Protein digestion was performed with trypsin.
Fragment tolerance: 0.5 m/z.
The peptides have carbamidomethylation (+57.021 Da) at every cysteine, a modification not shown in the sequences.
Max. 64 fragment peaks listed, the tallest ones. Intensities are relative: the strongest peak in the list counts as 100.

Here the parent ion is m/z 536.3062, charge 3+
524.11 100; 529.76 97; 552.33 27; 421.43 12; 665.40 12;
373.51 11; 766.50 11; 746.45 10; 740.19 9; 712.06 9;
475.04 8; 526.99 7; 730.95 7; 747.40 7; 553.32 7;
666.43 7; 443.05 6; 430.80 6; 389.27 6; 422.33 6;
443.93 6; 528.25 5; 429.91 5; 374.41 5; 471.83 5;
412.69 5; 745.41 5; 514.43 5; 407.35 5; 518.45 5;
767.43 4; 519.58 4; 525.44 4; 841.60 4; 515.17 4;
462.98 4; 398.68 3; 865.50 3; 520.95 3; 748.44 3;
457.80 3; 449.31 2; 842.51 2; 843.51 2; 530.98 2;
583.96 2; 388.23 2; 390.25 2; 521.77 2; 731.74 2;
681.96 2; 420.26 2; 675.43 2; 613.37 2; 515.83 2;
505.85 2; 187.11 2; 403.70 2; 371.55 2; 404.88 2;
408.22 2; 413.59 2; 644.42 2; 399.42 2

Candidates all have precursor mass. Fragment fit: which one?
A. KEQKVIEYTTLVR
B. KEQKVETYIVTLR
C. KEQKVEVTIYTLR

Choose C, KEQKVEVTIYTLR. Matched b and y ion counts: 4 for A, 9 for B and 14 for C.

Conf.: very strong, 99%
Peak labels: 389.27 y3 +TLR, 552.33 y4 +Y, 665.40 y5 +I, 766.50 y6 +T, 865.50 y7 +V, 675.43 y11++, 740.19 y12++ +E, 514.43 b4, 613.37 b5 +V, 841.60 b7 +EV, 421.43 b7++, 471.83 b8++ +T, 390.25 y3 13C, 553.32 y4 13C, 666.43 y5 13C, 767.43 y6 13C, 842.51 b7 13C